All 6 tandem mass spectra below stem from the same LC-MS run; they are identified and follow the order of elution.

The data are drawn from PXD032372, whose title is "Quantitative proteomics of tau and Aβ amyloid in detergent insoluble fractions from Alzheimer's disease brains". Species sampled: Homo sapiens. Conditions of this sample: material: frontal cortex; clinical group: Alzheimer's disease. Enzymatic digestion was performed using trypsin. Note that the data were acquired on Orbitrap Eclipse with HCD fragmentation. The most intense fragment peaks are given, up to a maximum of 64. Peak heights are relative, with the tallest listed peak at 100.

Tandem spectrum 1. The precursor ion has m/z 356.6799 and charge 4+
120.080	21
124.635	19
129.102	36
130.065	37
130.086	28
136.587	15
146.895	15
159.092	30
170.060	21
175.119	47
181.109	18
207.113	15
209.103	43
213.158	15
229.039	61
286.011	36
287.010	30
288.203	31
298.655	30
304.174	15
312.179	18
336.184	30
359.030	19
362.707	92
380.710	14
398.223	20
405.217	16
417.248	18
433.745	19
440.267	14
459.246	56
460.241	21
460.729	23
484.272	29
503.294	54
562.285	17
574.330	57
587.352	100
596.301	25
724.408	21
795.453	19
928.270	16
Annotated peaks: 120.08 [imm(F)], 159.09 [imm(W)], 175.12 [y(1)], 298.66 [y(4)(2+)], 312.18 [y(2)], 405.22 [y(6)(2+)], 459.25 [y(3)], 460.73 [y(7)-NH3(2+)], 562.29 [y(8)(2+)], 596.30 [y(4)]
Top candidate: DGKWQNVHFHR, probability 99%
Looks chimeric with: TTAAHGLELR, 3+, precursor 356.86. Ions: 288.20 [y(2)], 417.25 [y(3)], 587.35 [y(5)], 724.41 [y(6)], 795.45 [y(7)]

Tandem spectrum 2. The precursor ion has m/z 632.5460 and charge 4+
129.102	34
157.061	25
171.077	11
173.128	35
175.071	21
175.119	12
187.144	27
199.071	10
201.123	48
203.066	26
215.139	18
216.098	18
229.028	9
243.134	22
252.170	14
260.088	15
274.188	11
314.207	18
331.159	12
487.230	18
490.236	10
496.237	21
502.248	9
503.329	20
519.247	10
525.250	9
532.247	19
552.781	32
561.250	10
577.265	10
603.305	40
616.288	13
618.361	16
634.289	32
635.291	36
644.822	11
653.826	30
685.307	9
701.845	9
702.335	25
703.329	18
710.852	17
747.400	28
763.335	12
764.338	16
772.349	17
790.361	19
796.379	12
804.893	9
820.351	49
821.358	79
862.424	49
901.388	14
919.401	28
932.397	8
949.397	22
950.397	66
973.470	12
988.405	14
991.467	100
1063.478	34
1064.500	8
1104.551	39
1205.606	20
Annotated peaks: 175.07 [a(2)], 175.12 [y(1)], 187.14 [TI-CO internal], 203.07 [b(2)], 215.14 [TI internal], 216.10 [TN internal], 243.13 [IE internal], 252.17 [y(4)(2+)], 260.09 [b(3)], 274.19 [y(2)], 331.16 [y(8)(3+)], 487.23 [y(8)-H2O(2+)], 496.24 [y(8)(2+)], 503.33 [y(4)], 552.78 [y(9)(2+)], 603.31 [y(10)(2+)], 616.29 [b(6)], 618.36 [y(5)], 644.82 [y(11)-H2O(2+)], 653.83 [y(11)(2+)], 685.31 [b(7)-H2O], 701.85 [y(12)-H2O(2+)], 702.34 [y(12)-NH3(2+)], 703.33 [b(7)], 710.85 [y(12)(2+)], 747.40 [y(6)], 772.35 [b(8)-H2O], 790.36 [b(8)], 796.38 [y(14)-NH3(2+)], 804.89 [y(14)(2+)], 862.42 [y(7)], 901.39 [b(9)-H2O], 919.40 [b(9)], 973.47 [y(8)-H2O], 988.41 [b(10)-H2O], 991.47 [y(8)], 1104.55 [y(9)], 1205.61 [y(10)]
Top candidate: SDGVKESSESTNTTIEDEDTKVR, probability 99%
Looks chimeric with: SLLEGEGSSGGGGR, 2+, precursor 631.80. Ions: 201.12 [b(2)], 314.21 [b(3)], 490.24 [y(6)], 634.29 [y(8)], 763.34 [y(9)], 820.35 [y(10)], 949.40 [y(11)]

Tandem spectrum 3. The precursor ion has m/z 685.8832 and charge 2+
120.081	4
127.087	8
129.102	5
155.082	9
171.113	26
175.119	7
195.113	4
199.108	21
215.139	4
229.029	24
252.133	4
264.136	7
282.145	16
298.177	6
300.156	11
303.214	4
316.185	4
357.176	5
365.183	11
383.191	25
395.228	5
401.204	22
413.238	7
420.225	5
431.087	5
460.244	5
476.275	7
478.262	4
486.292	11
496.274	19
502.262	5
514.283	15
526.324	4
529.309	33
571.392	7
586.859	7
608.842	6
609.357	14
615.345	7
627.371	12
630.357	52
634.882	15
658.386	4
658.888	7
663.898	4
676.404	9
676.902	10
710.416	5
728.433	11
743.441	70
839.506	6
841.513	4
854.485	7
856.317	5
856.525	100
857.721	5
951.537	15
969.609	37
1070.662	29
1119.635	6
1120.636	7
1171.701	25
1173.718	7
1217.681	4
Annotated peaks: 127.09 [a(2)], 155.08 [b(2)], 175.12 [y(1)], 252.13 [b(3)], 420.23 [b(5)], 476.28 [y(9)(2+)], 608.84 [y(12)(2+)], 854.49 [y(8)], 951.54 [y(9)], 1119.64 [y(11)], 1120.64 [y(11) 13C]
Top candidate: GPPPAPPPPPPPPR, probability 90%

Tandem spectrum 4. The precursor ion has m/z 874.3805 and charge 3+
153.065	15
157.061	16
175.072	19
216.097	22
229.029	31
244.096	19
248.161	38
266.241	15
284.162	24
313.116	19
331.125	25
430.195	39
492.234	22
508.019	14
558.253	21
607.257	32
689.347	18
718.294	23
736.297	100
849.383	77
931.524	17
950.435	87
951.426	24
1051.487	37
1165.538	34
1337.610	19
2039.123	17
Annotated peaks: 157.06 [b(2)-H2O], 175.07 [b(2)], 216.10 [TN internal], 244.10 [b(3)-H2O], 248.16 [y(2)], 331.13 [b(4)-H2O], 430.20 [b(5)-H2O], 492.23 [y(4)], 558.25 [b(6)-H2O], 607.26 [y(5)], 689.35 [b(7)], 718.29 [y(6)-H2O], 736.30 [y(6)], 849.38 [y(7)], 950.44 [y(8)], 1051.49 [y(9)], 1165.54 [y(10)]
Top candidate: SSSSVQLM(+15.99)ESSESTNTTIEDEDTK, probability 90%

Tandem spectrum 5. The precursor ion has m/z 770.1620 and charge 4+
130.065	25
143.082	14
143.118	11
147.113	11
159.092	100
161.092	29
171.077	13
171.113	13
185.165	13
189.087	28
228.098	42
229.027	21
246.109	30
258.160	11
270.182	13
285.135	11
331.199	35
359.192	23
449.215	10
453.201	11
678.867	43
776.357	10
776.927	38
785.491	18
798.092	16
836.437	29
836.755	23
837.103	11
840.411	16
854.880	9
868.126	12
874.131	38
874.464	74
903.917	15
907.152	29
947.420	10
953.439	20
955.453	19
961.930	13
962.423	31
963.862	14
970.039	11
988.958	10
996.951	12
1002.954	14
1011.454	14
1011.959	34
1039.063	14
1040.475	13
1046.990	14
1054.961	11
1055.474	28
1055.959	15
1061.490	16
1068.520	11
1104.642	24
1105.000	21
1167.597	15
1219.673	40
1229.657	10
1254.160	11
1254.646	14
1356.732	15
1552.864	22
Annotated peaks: 147.11 [y(1)], 161.09 [a(2)], 171.08 [b(2)-H2O], 189.09 [b(2)], 228.10 [b(3)-H2O], 246.11 [b(3)], 270.18 [GLV internal], 331.20 [a(4)], 359.19 [b(4)], 449.22 [PVHD internal], 678.87 [y(12)(2+)], 776.93 [y(14)(2+)], 785.49 [y(7)], 798.09 [y(23)(3+)], 836.44 [y(24)(3+)], 874.13 [y(25)(3+)], 874.46 [y(25)(3+) 13C], 907.15 [y(26)(3+)], 963.86 [y(28)(3+)], 970.04 [y(18)(2+)], 1104.64 [y(10)], 1219.67 [y(11)], 1254.16 [y(24)(2+)], 1356.73 [y(12)], 1552.86 [y(14)]
Top candidate: STGLVLDSGATHTTAIPVHDGYVLQQGIVK, probability 90%

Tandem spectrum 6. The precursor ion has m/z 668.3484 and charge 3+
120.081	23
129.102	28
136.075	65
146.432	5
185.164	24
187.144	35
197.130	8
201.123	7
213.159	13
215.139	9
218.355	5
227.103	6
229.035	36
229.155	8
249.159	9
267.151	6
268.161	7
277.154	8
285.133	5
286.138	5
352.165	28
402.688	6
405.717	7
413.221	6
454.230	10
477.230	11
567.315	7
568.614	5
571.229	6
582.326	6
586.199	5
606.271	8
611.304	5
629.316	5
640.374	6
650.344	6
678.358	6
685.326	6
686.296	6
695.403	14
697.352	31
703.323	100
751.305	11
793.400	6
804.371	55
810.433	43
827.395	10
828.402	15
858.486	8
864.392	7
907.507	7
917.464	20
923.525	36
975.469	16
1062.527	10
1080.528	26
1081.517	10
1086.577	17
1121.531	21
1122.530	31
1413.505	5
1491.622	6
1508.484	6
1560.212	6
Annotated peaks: 129.10 [y(1)-H2O], 136.08 [imm(Y)], 187.14 [LT-CO internal], 197.13 [LT-H2O internal], 201.12 [a(2)], 215.14 [LT internal], 227.10 [PE internal], 249.16 [LY-CO internal], 277.15 [LY internal], 352.17 [y(6)(2+)], 402.69 [y(7)(2+)], 405.72 [b(7)(2+)], 454.23 [PENL internal], 477.23 [y(4)], 567.32 [PENLL internal], 606.27 [y(5)], 685.33 [y(6)-H2O], 686.30 [y(6)-NH3], 697.35 [b(6)], 703.32 [y(6)], 793.40 [b(7)-NH3], 804.37 [y(7)], 810.43 [b(7)], 917.46 [y(8)], 923.53 [b(8)], 1062.53 [y(9)-H2O], 1080.53 [y(9)], 1086.58 [b(9)]
Top candidate: DLKPENLLYLTPEENSK, probability 99%